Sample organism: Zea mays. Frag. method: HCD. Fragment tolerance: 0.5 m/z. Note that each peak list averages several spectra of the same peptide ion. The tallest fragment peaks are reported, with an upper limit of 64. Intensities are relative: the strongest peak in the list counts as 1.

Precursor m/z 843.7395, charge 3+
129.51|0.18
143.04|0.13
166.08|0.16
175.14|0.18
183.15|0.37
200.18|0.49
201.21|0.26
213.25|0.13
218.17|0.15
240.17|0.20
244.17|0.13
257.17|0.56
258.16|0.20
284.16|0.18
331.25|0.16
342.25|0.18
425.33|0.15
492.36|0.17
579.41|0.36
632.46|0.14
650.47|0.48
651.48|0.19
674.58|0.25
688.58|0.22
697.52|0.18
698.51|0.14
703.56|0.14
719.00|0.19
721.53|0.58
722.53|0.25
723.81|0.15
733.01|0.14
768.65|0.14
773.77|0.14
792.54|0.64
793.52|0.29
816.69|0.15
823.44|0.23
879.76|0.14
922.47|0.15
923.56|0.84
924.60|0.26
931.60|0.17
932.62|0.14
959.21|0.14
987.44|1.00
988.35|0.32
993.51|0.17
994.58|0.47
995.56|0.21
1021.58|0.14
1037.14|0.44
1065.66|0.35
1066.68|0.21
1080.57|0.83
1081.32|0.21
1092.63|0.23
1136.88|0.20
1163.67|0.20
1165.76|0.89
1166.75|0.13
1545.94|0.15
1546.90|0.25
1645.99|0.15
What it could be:
#1 VDAEHPGSEVAAETAAAMAAASAVFR (secure, 99%)
PTMs: none
Chemical formula: C107H169N31O38S
Monoisotopic mass: 2528.1966 Da
Backbone bonds with an ion: 14 of 25
Matched peaks: y1 at 175.14 | y4 at 492.36 | y5 at 579.41 | y6-H2O at 632.46 | y6 at 650.47 | y6 iso1 at 651.48 | b14-H2O 2+ at 688.58 | b14 2+ at 697.52 | y7-H2O at 703.56 | y7 at 721.53 | y7 iso1 at 722.53 | b15 2+ at 733.01 | b16 2+ at 768.65 | y8 at 792.54 | b9 at 922.47 | y9 at 923.56 | y9 iso1 at 924.60 | b20-H2O 2+ at 931.60 | y10 at 994.58 | y10 iso1 at 995.56 | b10 at 1021.58 | y11 at 1065.66 | y11 iso1 at 1066.68 | b11 at 1092.63 | b12 at 1163.67